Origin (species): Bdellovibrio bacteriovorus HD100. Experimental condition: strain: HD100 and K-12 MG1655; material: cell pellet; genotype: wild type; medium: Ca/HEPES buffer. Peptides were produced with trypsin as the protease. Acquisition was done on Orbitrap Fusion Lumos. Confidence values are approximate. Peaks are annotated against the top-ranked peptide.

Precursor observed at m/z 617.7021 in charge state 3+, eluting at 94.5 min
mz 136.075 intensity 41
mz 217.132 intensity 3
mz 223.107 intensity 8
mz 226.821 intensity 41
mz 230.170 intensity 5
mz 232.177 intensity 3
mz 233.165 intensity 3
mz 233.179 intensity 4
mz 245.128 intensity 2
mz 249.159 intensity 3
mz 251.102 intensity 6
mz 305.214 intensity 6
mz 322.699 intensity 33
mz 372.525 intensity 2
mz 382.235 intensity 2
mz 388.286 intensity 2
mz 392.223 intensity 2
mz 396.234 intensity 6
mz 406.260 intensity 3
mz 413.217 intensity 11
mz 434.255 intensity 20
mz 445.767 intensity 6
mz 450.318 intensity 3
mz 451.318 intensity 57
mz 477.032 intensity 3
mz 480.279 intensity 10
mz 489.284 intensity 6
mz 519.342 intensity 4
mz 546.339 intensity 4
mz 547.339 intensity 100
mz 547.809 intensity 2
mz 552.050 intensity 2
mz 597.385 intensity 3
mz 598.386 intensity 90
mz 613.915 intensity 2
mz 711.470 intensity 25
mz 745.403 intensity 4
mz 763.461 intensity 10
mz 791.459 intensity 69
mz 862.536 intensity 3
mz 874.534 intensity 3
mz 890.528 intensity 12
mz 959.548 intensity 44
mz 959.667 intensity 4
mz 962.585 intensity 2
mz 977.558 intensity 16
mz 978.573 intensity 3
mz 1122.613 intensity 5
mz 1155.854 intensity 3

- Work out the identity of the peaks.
  - immonium Y, 136.075
- internal PF-CO, 217.132
- internal SY-CO, 223.107
- internal PF, 245.128
- internal SY, 251.102
- whole tag, 305.214
- a1, 406.260
- b1, 434.255
- y1, 451.318
- a2, 519.342
- b2, 547.339
- y2, 598.386
- y3, 711.470
- a4, 763.461
- b4, 791.459
- a5, 862.536
- y4, 874.534
- b5, 890.528
- b6-H2O, 959.548
- b6, 977.558
- b7-H2O, 1122.613

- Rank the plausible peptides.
  [TMTpro]-ELPFVSYLFK[TMTpro] (very high, 99%)

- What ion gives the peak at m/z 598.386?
  At m/z 598.386 the ion is y2, which denotes the last 2 residues (FK), charge 1+.